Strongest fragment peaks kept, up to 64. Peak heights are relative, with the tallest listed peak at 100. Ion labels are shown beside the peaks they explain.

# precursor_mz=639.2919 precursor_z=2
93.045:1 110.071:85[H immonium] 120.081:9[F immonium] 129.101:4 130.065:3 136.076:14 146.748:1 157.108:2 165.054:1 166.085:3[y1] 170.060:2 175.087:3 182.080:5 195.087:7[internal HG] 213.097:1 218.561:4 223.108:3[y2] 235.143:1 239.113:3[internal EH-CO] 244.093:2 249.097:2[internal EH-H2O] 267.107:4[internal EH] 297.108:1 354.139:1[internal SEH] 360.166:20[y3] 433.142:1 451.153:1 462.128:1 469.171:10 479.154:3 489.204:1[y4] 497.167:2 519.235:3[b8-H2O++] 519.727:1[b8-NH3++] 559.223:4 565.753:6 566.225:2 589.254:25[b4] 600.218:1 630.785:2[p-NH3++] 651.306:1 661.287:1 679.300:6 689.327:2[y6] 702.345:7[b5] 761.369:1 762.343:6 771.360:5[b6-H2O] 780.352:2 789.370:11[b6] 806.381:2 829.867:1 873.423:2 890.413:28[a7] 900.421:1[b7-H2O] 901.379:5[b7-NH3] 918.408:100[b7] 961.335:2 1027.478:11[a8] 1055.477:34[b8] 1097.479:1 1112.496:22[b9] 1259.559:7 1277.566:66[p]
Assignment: RWMDLSEHGF - 99%
Mods: none; Calculated mass: 1276.5659 Da; Mass error: +2.6 ppm; Matched intensity: 81%; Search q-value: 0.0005; Protein match: Alpha-mannosidase 2C1 (MAN2C1, Q9NTJ4); Order not fixed by the main ion series: R1-D4

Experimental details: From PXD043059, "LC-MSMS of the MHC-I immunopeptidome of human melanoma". The origin of the sample is Homo sapiens. Sample conditions: extract: MHC class I immunoprecipitated peptides. No digest: the peptides were measured without adding a protease. Note that the instrument was orbitrap.